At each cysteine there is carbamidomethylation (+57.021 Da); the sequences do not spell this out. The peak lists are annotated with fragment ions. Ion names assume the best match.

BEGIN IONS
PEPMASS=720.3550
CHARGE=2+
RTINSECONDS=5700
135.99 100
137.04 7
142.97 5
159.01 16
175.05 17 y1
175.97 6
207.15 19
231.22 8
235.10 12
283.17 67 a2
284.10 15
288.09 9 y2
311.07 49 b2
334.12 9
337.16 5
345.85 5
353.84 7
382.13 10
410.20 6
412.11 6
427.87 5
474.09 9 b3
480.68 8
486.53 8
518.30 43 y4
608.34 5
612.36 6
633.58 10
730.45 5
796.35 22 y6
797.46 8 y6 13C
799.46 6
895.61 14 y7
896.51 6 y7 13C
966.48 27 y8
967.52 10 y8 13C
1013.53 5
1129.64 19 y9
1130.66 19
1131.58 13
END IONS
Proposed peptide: YFYAVYDMVIR (99%)
Modifications: none; Elemental formula: C70H98N14O17S; Calculated monoisotopic mass: 1438.6955 Da; Error: -0.0 ppm; Explained intensity: 48%; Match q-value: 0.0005; From protein: Laminin subunit beta-1b precursor (lamb1b, F1REL9); Protein positions: 254-264; Species: Danio rerio

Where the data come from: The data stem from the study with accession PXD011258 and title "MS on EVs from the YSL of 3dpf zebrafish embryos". organism=Danio rerio. The study characterises extracellular vesicles (exosomes) in zebrafish using CD63-pHluorin as a marker. EVs from cultured zebrafish fibroblasts were profiled first. Then EVs from dissociated 3 dpf embryos expressing CD63-pHluorin in the yolk syncytial layer were enriched by GFP-trap and compared with a background pull-down from non-expressing control embryos. Digestion of the proteins employed trypsin. Spectra were recorded on LTQ Orbitrap using HCD fragmentation. MS2 resolution: low (0.5 m/z tolerance).